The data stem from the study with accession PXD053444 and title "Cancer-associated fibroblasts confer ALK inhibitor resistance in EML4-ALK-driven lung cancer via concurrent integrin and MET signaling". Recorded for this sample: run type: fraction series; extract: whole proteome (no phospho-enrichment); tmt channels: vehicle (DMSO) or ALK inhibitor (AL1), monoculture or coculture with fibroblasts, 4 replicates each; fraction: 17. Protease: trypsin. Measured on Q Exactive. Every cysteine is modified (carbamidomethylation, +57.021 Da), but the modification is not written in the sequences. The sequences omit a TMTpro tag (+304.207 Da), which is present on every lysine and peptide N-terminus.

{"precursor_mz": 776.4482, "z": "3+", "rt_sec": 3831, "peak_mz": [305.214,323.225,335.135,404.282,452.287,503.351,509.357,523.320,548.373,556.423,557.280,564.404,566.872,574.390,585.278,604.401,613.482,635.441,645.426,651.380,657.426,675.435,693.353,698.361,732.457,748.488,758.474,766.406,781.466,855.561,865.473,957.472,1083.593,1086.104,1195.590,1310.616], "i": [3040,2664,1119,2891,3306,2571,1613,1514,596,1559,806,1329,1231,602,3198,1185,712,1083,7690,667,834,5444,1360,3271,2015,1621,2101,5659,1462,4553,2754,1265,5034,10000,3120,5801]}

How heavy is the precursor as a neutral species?
2326.323 Da [(m/z − 1.00728) × 3].

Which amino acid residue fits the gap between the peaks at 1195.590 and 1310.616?
Gap 115.026: aspartate (D), residue mass 115.027.

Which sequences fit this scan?
1. FAQDVSQDDLIRAIK	very strong

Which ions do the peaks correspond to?
564.404	y2
635.441	y3
509.357	y6²⁺
566.872	y7²⁺
781.466	y11²⁺
452.287	b1
523.320	b2
651.380	b3
766.406	b4
865.473	b5
1195.590	b8
1310.616	b9
305.214	tag ion

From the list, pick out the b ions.
b1, b2, b3, b4, b5, b8 and b9.